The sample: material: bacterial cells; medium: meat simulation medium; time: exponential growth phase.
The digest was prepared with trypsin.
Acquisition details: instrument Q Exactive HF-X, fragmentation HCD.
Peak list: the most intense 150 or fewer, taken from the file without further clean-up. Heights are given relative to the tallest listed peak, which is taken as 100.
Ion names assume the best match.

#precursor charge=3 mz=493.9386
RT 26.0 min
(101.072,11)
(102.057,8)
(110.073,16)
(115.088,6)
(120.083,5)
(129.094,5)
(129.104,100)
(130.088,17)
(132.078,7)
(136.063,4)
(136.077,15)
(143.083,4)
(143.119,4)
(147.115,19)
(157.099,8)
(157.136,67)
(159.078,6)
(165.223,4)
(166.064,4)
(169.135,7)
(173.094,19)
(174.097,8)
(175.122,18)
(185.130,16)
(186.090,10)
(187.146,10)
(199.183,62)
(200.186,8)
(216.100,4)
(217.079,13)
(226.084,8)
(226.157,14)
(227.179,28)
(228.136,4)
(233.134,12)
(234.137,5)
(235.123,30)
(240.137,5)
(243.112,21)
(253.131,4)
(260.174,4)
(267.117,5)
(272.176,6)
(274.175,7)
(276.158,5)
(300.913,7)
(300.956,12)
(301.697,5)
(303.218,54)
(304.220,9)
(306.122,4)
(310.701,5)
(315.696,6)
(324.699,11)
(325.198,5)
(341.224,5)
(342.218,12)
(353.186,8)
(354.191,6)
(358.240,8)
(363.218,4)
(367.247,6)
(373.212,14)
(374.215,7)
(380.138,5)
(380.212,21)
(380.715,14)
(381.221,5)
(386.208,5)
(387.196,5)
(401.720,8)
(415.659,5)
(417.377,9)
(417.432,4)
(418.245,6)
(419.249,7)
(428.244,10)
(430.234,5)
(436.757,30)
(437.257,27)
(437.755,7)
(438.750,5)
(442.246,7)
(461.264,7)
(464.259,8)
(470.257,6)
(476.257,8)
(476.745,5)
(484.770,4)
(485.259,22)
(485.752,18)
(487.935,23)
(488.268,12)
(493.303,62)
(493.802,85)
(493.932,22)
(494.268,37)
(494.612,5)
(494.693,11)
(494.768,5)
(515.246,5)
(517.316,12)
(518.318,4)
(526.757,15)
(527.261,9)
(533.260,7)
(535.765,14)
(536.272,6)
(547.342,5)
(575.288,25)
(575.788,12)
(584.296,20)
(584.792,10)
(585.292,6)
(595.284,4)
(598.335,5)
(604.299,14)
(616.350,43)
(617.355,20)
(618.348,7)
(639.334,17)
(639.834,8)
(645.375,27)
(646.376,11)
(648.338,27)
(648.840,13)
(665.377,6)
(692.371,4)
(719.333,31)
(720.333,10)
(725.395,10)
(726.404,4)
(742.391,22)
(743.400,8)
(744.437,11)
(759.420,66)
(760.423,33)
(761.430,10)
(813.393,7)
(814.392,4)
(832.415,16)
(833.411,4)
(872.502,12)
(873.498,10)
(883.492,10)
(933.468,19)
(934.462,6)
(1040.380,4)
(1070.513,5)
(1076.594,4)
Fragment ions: 147.115 y(1) +K, 276.158 y(2) +E, 533.260 y(4) +EQ, 604.299 y(5) +A, 719.333 y(6) +D, 832.415 y(7) +L, 933.468 y(8) +T, 1070.513 y(9) +H, 535.765 y(9)++, 584.296 y(10)++ +P, 648.338 y(11)++ +K, 470.257 y(12)+++ +L, 185.130 b(2) +AL, 547.342 b(5) +KPH, 274.175 b(5)++, 324.699 b(6)++ +T, 438.750 b(8)++ +LD, 1076.594 b(10) +AE, 129.104 y(1)-H2O, 130.088 y(1)-NH3, 386.208 y(3)-H2O, 387.196 y(3)-NH3, 515.246 y(4)-H2O, 526.757 y(9)-H2O++, 575.288 y(10)-H2O++, 639.334 y(11)-H2O++, 315.696 b(6)-H2O++, 744.437 b(7)-NH3, 430.234 b(8)-NH3++, 157.136 a(2), 487.935 precursor-H2O+++, 363.218 internal KPH, 101.072 immonium Q, 102.057 immonium E, 110.073 immonium H, 325.198 b(6)++ M+1, 488.268 precursor-H2O+++ M+1, 527.261 y(9)-H2O++ M+1, 575.788 y(10)-H2O++ M+1, 584.792 y(10)++ M+1, 585.292 y(10)++ M+2, 639.834 y(11)-H2O++ M+1, 648.840 y(11)++ M+1, 720.333 y(6) M+1, 833.411 y(7) M+1
Leading candidate: ALKPHTLDAEQEK (0.99)
Modified residues: none; Chemical formula: C64H106N18O22; Precursor mass error: +14.2 ppm; Protein's organism: Leuconostoc gasicomitatum; Observed mass: 1478.794 Da; Order taken from the database: none